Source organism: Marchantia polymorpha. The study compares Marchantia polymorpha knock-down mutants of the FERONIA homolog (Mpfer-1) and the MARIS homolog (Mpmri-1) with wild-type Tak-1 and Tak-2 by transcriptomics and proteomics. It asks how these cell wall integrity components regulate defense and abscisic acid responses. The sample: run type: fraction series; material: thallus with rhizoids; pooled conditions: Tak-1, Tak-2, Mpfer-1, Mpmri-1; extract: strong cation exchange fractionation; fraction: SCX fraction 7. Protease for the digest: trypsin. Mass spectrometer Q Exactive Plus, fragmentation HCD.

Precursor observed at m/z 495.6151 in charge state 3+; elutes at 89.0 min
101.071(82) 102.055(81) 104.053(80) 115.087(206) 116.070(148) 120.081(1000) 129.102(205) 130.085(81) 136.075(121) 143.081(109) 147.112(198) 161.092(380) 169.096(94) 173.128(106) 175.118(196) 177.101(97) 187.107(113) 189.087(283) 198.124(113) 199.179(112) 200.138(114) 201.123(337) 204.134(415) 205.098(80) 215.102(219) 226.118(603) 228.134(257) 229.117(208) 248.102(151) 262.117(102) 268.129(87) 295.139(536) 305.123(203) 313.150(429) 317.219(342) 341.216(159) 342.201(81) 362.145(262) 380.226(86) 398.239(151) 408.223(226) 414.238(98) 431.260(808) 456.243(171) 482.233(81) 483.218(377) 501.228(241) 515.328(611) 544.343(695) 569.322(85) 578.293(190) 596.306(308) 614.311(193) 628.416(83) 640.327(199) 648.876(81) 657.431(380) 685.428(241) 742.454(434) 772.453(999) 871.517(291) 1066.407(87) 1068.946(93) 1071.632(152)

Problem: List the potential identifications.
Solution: TSPQSIVDLINLGK, 0.99

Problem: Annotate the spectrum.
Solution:
101.071,imm(Q)
129.102,y1-H2O
130.085,y1-NH3
147.112,y1
161.092,a2
173.128,internal SI-CO
187.107,y2-NH3
189.087,b2
198.124,internal PQ-CO
200.138,internal IN-CO
201.123,internal SI
204.134,y2
215.102,internal VD
226.118,internal PQ
228.134,internal IN
229.117,internal DL
268.129,b3-H2O
295.139,internal SPQ-H2O
313.150,internal SPQ
317.219,y3
341.216,internal LIN
342.201,internal DLI
398.239,internal INLG
414.238,y4-NH3
431.260,y4
456.243,internal DLIN
483.218,b5-H2O
501.228,b5
544.343,y5
596.306,b6-H2O
614.311,b6
640.327,internal PQSIVD
648.876,y12^2
657.431,y6
772.453,y7
871.517,y8
1071.632,y10

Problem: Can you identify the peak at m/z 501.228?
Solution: m/z 501.228 represents b5, namely the first 5 residues (TSPQS), charge 1+.